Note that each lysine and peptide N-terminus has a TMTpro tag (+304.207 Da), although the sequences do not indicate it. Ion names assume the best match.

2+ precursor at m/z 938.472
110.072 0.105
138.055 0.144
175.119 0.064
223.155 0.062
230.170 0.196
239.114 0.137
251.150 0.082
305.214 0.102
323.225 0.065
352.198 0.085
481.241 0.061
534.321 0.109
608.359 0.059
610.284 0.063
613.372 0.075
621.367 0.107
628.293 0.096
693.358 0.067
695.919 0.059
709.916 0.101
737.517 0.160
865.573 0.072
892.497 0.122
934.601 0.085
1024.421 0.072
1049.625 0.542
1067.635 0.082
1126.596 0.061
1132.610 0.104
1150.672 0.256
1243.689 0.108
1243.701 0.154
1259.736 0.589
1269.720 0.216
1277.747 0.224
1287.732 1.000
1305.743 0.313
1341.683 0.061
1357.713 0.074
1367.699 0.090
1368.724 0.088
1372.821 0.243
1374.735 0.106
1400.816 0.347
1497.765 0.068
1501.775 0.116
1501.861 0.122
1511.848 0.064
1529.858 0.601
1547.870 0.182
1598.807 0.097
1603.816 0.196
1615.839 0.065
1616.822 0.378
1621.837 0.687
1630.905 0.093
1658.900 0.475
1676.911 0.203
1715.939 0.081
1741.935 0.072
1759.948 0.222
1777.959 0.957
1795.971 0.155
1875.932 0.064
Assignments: imm H = 110.072, cleaved tag = 305.214, y5-H2O = 610.284, y5 = 628.293, b6^2 = 693.358, b1 = 737.517, b2 = 865.573, b3-H2O = 934.601, b4-H2O = 1049.625, b4 = 1067.635, b5-H3PO4 = 1150.672, b6-H3PO4 = 1287.732, b6-H2O = 1367.699, b7-H3PO4 = 1400.816, b8-H3PO4 = 1529.858, b9-H3PO4 = 1658.900, precursor = 1875.932
Best hit: KQSDT[Phospho]HLEET
Match confidence: 90%
Competing matches: KQSDTHLEET[Phospho] [5%]
The fragments leave the site open.
PTMs: phosphorylation on T5; Calculated mass: 1874.9272 Da; Explained intensity: 35%; Bonds covered: 5 of 9; From protein: Programmed cell death 1 ligand 1 (CD274, Q9NZQ7); Organism: Homo sapiens; Order not fixed by the main ion series: S3-D4, L7-T10

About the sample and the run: The sample analysed here came from Homo sapiens. Recorded for this sample: material: left ventricular myocardium. Cleavage enzyme: trypsin. Data were collected on Q Exactive HF-X. The peak lists were processed by MaxQuant, which moves fragments of known charge to their 1+ m/z.